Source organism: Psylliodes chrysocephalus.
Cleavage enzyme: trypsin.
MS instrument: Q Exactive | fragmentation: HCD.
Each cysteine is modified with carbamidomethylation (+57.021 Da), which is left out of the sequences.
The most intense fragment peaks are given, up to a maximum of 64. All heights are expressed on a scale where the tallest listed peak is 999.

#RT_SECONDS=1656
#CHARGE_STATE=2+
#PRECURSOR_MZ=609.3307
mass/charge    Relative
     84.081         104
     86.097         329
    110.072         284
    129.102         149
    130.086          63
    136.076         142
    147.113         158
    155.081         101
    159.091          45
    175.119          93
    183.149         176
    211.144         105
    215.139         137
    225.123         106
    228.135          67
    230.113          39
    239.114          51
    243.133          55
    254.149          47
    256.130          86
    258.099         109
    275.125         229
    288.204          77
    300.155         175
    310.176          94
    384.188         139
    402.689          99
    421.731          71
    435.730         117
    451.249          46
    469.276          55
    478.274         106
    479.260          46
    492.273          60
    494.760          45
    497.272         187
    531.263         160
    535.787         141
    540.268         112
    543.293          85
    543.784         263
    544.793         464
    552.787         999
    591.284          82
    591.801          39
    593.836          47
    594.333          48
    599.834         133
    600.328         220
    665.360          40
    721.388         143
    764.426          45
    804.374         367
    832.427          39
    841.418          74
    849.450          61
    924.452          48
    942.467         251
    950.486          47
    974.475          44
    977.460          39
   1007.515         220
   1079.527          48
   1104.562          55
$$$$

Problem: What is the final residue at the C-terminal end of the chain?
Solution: Lysine, K.

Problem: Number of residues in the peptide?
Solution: 11 residues in total.

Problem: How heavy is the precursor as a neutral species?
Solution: 1216.647 Da = 2 × (m/z − 1.00728).

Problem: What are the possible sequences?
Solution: LPGTQIPSNYK - 0.99

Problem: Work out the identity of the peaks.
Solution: imm(K-NH3) at 84.081, imm(L/I) at 86.097, y1-H2O+ at 129.102, y1-NH3+ at 130.086, imm(Y) at 136.076, y1+ at 147.113, internal PG at 155.081, a2+ at 183.149, b2+ at 211.144, internal TQ at 230.113, internal PGT at 256.130, y2+ at 310.176, internal PGTQ at 384.188, a5+ at 469.276, b5-H2O+ at 479.260, b5+ at 497.272, y10-H2O++ at 543.784, y10++ at 552.787, parent-H2O++ at 600.328, y6+ at 721.388, y7-NH3+ at 832.427, y7+ at 849.450, y8+ at 950.486, y9+ at 1007.515, y10+ at 1104.562

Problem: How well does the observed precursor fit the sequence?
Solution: The calculated m/z is 609.3299, so the error is +1.4 ppm.

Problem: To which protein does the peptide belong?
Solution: Aminopeptidase (PSYICH_LOCUS12118, A0A9P0D8E9), residues 36 to 46; number of other genes with the same peptide: 1.

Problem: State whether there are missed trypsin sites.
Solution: No site was missed.

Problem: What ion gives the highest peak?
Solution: You are looking at y10++ at m/z 552.787, which corresponds to the last 10 residues (PGTQIPSNYK), charge 2+.